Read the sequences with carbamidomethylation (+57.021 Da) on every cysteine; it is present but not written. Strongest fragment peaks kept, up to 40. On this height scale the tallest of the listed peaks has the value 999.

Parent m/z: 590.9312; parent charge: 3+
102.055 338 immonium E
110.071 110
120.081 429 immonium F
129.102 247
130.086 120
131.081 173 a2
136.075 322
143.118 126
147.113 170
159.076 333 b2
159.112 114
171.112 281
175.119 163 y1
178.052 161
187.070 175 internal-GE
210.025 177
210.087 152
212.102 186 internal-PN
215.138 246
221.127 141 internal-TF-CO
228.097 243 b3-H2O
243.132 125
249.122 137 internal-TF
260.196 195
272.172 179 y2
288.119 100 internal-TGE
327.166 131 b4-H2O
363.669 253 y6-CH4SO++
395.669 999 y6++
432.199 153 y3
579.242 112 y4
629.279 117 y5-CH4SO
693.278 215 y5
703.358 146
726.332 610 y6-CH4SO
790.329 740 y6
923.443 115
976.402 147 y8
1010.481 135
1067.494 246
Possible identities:
- ASSVTTFTGEPNM[Oxidation]CPR	secure, 99%
Monoisotopic mass: 1769.7713 Da | Mass error: +0.3 ppm | Share of listed intensity explained: 66% | Backbone bonds with an ion: 8 of 15 | Protein's organism: Mus musculus | Measured neutral mass: 1769.772 Da | Residues whose order the peaks leave open: A1-S2, S3-T8, G9-E10

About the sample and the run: Species in the dataset: Homo sapiens and Mus musculus. Conditions of this sample: material: heart; time: neonatal (postnatal day 1); extract: mitochondria-enriched protein extract. Cleavage enzyme: trypsin. Run on Q Exactive.